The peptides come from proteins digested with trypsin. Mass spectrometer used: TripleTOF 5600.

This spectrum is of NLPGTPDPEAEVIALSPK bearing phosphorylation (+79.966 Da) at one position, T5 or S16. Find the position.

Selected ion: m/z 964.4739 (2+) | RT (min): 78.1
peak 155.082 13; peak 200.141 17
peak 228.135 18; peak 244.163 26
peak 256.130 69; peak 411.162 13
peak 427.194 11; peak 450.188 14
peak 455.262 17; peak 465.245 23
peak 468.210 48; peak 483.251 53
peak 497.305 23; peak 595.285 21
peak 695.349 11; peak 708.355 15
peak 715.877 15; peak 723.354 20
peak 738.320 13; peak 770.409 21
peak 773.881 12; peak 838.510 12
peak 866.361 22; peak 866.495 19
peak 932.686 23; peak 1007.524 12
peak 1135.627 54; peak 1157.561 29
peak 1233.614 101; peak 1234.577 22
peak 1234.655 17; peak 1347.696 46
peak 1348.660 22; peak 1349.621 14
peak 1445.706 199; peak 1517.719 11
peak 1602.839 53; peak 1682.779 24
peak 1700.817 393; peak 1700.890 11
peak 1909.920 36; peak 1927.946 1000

The peptide is NLPGTPDPEAEVIALS(+79.97)PK; the site is S16. Agreement with b(5) at 483.251, y(11) at 1233.614 and y(13) at 1445.706 is found for S16 but not for T5.

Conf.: confident, 99%
Ion assignments:
m/z 155.082: internal-PG
m/z 200.141: a(2)
m/z 228.135: b(2)
m/z 244.163: y(2)
m/z 256.130: internal-PGT
m/z 411.162: y(3)
m/z 455.262: a(5)
m/z 465.245: b(5)-H2O
m/z 468.210: internal-PGTPD
m/z 483.251: b(5)
m/z 497.305: y(5)-H3PO4
m/z 595.285: y(5)
m/z 695.349: b(7)
m/z 708.355: y(6)
m/z 723.354: y(13) 2+
m/z 773.881: y(14) 2+
m/z 838.510: y(8)-H3PO4
m/z 1007.524: y(9)
m/z 1135.627: y(11)-H3PO4
m/z 1233.614: y(11)
m/z 1347.696: y(13)-H3PO4
m/z 1348.660: y(12)
m/z 1445.706: y(13)
m/z 1602.839: y(16)-H3PO4
m/z 1682.779: y(16)-H2O
m/z 1700.817: y(16)
m/z 1927.946: p